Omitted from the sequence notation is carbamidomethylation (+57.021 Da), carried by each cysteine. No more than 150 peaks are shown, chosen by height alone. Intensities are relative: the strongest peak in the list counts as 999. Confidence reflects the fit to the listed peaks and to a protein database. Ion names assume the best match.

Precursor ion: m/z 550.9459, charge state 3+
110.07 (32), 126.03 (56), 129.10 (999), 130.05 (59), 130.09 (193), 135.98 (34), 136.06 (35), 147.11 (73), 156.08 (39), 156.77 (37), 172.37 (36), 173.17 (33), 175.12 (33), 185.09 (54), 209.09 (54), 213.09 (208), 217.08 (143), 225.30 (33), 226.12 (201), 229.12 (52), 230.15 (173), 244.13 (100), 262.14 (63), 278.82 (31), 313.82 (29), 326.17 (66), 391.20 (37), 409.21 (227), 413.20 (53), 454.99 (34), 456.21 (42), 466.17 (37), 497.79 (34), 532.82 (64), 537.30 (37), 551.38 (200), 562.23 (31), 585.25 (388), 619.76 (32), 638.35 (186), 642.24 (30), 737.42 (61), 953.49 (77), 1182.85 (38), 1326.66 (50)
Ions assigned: 147.11 (y(1)) | 262.14 (y(2)) | 409.21 (y(3)) | 537.30 (y(4)) | 638.35 (y(5)) | 737.42 (y(6)) | 953.49 (y(8)) | 130.05 (b(1)) | 585.25 (b(5)) | 129.10 (y(1)-H2O) | 130.09 (y(1)-NH3) | 244.13 (y(2)-H2O) | 391.20 (y(3)-H2O) | 217.08 (a(2)) | 326.17 (int PDI) | 413.20 (int PDIS) | 456.21 (int DKPD)
Sequences that fit:
1) [Acetyl]-SDKPDISEVTKFDK (prob. 99%)
Molecular formula: C72H115N17O27; Calculated monoisotopic mass: 1649.8148 Da; Error: +0.6 ppm; Matched intensity: 62%; Cleavages seen: 9 of 13; Species: Exaiptasia diaphana; Observed mass: 1649.816 Da; Residues the ladder does not order: D2-D5, S7-E8

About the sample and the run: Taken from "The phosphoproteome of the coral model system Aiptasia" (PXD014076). Organism: Exaiptasia diaphana. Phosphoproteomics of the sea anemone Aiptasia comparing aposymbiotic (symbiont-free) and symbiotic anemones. Protease: trypsin. Peaks come from MaxQuant's processed lists, in which most multiply charged fragments are given as 1+.